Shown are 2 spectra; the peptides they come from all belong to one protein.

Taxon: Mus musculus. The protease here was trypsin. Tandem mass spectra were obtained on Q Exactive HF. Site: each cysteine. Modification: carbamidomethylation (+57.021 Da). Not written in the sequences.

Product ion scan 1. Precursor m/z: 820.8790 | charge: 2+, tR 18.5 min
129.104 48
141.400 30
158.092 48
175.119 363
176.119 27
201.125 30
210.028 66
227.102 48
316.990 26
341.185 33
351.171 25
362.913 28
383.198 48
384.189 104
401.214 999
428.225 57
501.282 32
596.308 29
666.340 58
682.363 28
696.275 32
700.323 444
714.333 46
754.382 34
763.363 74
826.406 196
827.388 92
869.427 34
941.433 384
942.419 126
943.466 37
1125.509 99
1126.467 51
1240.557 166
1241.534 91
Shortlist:
1. DLPNRTEDPSDPER: firm, 99%
Fragment ions:
129.104 48 ?
141.400 30 ?
158.092 48 y1-NH3
175.119 363 y1
176.119 27 ?
201.125 30 a2
210.028 66 ?
227.102 48 int(PE)
316.990 26 ?
341.185 33 ?
351.171 25 ?
362.913 28 ?
383.198 48 y3-H2O
384.189 104 y3-NH3
401.214 999 y3
428.225 57 ?
501.282 32 ?
596.308 29 b5
666.340 58 ?
682.363 28 ?
696.275 32 ?
700.323 444 y6
714.333 46 ?
754.382 34 ?
763.363 74 y13²⁺
826.406 196 b7
827.388 92 ?
869.427 34 ?
941.433 384 b8
942.419 126 ?
943.466 37 ?
1125.509 99 b10
1126.467 51 ?
1240.557 166 b11
1241.534 91 ?

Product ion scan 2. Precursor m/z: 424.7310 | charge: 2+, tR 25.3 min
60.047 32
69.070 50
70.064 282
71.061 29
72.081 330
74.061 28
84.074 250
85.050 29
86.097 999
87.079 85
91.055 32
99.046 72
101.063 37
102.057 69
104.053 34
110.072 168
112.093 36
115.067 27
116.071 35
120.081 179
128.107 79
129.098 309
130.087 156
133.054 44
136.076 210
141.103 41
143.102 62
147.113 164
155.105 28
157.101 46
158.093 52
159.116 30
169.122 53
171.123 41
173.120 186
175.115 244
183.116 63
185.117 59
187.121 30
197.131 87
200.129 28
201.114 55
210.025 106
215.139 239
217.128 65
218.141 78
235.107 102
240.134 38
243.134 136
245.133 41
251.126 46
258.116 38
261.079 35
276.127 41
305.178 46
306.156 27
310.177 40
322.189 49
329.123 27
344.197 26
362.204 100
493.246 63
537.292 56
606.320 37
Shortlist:
1. IEIMGSAK: firm, 99%
Fragment ions:
60.047 32 ?
69.070 50 ?
70.064 282 ?
71.061 29 ?
72.081 330 ?
74.061 28 ?
84.074 250 ?
85.050 29 ?
86.097 999 imm. L/I
87.079 85 ?
91.055 32 ?
99.046 72 ?
101.063 37 ?
102.057 69 ?
104.053 34 imm. M
110.072 168 ?
112.093 36 ?
115.067 27 ?
116.071 35 ?
120.081 179 ?
128.107 79 ?
129.098 309 ?
130.087 156 y1-NH3
133.054 44 ?
136.076 210 ?
141.103 41 ?
143.102 62 ?
147.113 164 y1
155.105 28 ?
157.101 46 ?
158.093 52 ?
159.116 30 ?
169.122 53 ?
171.123 41 ?
173.120 186 ?
175.115 244 ?
183.116 63 ?
185.117 59 ?
187.121 30 ?
197.131 87 ?
200.129 28 ?
201.114 55 ?
210.025 106 ?
215.139 239 a2
217.128 65 ?
218.141 78 ?
235.107 102 ?
240.134 38 ?
243.134 136 b2
245.133 41 ?
251.126 46 ?
258.116 38 ?
261.079 35 ?
276.127 41 ?
305.178 46 y3
306.156 27 ?
310.177 40 ?
322.189 49 ?
329.123 27 ?
344.197 26 y4-H2O
362.204 100 y4
493.246 63 y5
537.292 56 ?
606.320 37 y6

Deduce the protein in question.
Ryanodine receptor 2 (Ryr2, E9Q401).